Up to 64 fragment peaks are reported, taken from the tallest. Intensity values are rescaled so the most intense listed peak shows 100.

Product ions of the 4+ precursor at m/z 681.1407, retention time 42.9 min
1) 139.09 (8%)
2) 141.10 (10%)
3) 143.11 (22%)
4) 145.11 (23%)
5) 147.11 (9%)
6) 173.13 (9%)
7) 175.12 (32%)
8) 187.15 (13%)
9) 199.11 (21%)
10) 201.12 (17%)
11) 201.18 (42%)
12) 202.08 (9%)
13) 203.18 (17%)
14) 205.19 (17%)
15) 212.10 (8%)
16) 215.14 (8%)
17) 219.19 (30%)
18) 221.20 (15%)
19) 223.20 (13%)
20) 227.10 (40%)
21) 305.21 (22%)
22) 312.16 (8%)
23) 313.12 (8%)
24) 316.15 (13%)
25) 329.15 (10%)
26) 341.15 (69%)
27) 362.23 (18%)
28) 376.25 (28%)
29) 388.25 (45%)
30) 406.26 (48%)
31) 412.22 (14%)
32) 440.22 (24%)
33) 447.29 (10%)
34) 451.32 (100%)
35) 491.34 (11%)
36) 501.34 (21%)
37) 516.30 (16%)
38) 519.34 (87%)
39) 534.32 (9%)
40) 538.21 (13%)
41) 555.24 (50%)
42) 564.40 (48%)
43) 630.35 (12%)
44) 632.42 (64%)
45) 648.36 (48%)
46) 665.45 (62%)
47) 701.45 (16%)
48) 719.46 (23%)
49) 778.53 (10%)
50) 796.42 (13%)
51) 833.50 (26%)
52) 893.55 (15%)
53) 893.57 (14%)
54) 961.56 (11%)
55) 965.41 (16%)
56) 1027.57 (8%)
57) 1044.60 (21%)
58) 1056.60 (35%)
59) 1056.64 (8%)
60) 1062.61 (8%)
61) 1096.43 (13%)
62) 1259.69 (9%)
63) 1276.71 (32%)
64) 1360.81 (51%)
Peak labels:
* 305.21 = intact tag
* 329.15 = internal NVD
* 341.15 = internal PEN
* 406.26 = b1
* 440.22 = internal PENV
* 447.29 = y5++
* 451.32 = y1
* 491.34 = a2
* 501.34 = b2-H2O
* 519.34 = b2
* 555.24 = internal PENVD
* 564.40 = y2
* 632.42 = b3
* 665.45 = y3
* 701.45 = b4-H2O
* 719.46 = b4
* 778.53 = y4
* 833.50 = b5
* 961.56 = b6
* 1044.60 = b7-H2O
* 1062.61 = b7
* 1259.69 = b9-NH3
* 1276.71 = b9
Best candidate: [iTRAQ8plex]-TILSNQTVDIPENVDITLK[iTRAQ8plex]
Match confidence: 99%
Formula: C106[13C]14H205N29[15N]2O39; Calculated mass: 2720.5421 Da; Precursor mass error: -3.1 ppm; Matched intensity: 50%; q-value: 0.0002; Protein match: Large ribosomal subunit protein uL6 (RPL9, A0ABI7YIG8); Observed mass: 2720.534 Da; Order not shown by the fragments: V8-D9, I10-V14

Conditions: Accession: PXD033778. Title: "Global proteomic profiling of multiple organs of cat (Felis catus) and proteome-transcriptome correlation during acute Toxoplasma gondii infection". Sample: Felis catus. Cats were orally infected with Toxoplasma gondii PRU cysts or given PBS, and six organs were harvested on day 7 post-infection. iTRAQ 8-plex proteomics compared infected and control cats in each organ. Sample conditions: time: 7 days post-infection. The digestion used trypsin. The mass spectrometer was TripleTOF 5600.